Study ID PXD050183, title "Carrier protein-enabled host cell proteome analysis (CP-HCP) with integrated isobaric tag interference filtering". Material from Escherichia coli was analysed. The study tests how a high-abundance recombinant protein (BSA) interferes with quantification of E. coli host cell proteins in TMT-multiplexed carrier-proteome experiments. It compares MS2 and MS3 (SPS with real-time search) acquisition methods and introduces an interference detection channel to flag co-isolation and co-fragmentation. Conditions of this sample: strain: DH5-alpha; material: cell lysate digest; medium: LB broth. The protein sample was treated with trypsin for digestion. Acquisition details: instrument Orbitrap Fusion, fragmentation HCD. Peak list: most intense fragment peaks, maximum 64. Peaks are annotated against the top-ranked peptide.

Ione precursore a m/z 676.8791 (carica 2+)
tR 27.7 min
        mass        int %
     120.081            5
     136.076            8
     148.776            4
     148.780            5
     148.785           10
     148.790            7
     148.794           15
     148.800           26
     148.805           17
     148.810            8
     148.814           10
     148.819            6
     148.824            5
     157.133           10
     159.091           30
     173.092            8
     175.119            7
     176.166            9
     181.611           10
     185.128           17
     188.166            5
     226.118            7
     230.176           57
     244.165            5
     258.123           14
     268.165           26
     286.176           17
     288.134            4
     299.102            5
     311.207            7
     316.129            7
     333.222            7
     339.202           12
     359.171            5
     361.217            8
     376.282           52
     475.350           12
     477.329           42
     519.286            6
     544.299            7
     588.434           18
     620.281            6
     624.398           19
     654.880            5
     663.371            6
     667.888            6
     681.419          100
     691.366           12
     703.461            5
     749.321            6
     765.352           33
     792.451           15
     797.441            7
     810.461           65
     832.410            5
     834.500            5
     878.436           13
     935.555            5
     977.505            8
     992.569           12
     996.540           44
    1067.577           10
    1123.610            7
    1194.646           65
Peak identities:
y4	681.419
y5	810.461
y1	376.282
y6	996.540
y2	477.329
Imm-W	159.091
b3-18	268.165
y3	624.398
b2	185.128
b3	286.176
y5-18	792.451
internal AW	258.123
b4-18	339.202
a2	157.133
y7	1067.577
internal AT	173.092
internal WE	316.129
Imm-F	120.081
internal TAW	359.171
internal WE-28	288.134
Suggested sequence: LATAWEGFTK[TMT6plex]
Confidence: 99%
Modifications: a TMT 6/10/11-plex tag on K10
Formula: C61[13C]4H98N13[15N]O17
Calculated mass: 1351.7339 Da
Precursor mass error: +7.2 ppm
Share of listed intensity explained: 50%
Bond coverage: 8 of 9
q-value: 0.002
Protein match: Formate acetyltransferase 1 (pflB, P09373)
Protein's organism: Escherichia coli
Neutral mass: 1351.744 Da